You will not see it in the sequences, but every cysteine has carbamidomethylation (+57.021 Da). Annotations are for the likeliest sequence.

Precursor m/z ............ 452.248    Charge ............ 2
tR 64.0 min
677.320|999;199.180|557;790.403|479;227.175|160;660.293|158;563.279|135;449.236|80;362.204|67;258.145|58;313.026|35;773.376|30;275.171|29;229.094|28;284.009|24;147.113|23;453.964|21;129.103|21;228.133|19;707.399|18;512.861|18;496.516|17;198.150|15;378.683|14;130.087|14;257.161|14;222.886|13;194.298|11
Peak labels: 677.320 [y6+]; 199.180 [a2+]; 790.403 [y7+]; 227.175 [b2+]; 660.293 [y6-NH3+]; 563.279 [y5+]; 449.236 [y4+]; 362.204 [y3+]; 258.145 [y2-NH3+]; 773.376 [y7-NH3+]; 275.171 [y2+]; 229.094 [internal NN]; 147.113 [y1+]; 129.103 [y1-H2O+]; 228.133 [internal LN]; 130.087 [y1-NH3+]; 257.161 [y2-H2O+]
Leading candidate: ILNNSSQK
Probability: 0.99
PTMs: none | Formula: C37H66N12O14 | Monoisotopic mass: 902.4821 Da | Share of listed intensity explained: 94% | Bonds covered: 7 of 7 | Protein: Clarin-3 (CLRN3, Q8NCR9) | Measured neutral mass: 902.481 Da

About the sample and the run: Taxon: Homo sapiens. Spectra were acquired by HCD fragmentation.